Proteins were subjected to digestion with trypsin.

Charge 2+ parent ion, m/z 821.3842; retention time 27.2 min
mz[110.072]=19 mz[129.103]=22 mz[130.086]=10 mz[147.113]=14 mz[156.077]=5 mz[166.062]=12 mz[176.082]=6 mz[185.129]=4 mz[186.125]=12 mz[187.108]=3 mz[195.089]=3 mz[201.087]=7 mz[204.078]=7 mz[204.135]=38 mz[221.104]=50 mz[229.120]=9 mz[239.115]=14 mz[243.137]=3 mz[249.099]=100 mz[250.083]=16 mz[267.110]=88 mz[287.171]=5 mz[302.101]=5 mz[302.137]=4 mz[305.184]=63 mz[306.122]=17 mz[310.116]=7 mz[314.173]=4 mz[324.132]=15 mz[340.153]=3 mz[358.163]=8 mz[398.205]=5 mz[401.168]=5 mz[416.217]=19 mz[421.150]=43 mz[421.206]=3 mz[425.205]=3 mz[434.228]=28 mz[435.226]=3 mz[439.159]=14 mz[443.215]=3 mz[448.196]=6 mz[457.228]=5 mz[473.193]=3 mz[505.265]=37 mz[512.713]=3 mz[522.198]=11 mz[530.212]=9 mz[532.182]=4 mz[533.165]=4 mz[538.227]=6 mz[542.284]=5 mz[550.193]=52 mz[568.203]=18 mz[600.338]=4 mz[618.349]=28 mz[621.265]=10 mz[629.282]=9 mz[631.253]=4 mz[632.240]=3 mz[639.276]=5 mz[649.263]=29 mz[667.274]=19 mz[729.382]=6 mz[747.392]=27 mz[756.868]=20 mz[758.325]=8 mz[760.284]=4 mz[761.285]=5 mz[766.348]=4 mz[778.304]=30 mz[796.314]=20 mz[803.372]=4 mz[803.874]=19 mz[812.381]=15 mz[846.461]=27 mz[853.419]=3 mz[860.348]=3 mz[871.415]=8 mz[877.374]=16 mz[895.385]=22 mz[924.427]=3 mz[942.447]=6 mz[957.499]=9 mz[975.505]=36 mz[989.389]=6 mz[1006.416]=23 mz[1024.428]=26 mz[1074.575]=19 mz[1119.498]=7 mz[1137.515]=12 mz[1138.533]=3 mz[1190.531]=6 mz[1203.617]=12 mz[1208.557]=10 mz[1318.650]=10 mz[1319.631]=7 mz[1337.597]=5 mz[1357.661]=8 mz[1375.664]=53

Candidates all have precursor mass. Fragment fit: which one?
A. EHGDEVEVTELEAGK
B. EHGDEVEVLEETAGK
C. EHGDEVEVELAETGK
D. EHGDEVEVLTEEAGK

C. A count of matched b and y ions gives 18 for A, 20 for B, 27 for C and 18 for D.

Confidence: confident
Peak assignments: y1 (147.113), y2 (204.135), y3 (305.184), y4 (434.228), y5 (505.265), y6 (618.349), y7 (747.392), y8 (846.461), y9 (975.505), y10 (1074.575), y11 (1203.617), y12 (1318.650), y13 (1375.664), y14++ (756.868), b2 (267.110), b3 (324.132), b4 (439.159), b5 (568.203), b6 (667.274), b7 (796.314), b8 (895.385), b8++ (448.196), b9 (1024.428), b9++ (512.713), b10 (1137.515), b11 (1208.557), b12 (1337.597), y1-H2O (129.103), y1-NH3 (130.086), y2-H2O (186.125), y2-NH3 (187.108), y3-H2O (287.171), y4-H2O (416.217), y6-H2O (600.338), y7-H2O (729.382), y9-H2O (957.499), y13-H2O (1357.661), b2-H2O (249.099), b3-H2O (306.122), b4-H2O (421.150), b5-H2O (550.193), b6-H2O (649.263), b7-H2O (778.304), b8-H2O (877.374), b9-H2O (1006.416), b10-H2O (1119.498), b11-H2O (1190.531), a2 (239.115), a6 (639.276), precursor-H2O++ (812.381), internal LA (185.129), internal HG (195.089), internal AE (201.087), internal EV (229.120), internal EL (243.137), internal GDE (302.101), internal AET (302.137), internal HGD (310.116), internal ELA (314.173), internal EVE-H2O (340.153), internal EVE (358.163), internal GDEV (401.168), internal ELAE (443.215), internal DEVE (473.193), imm H (110.072)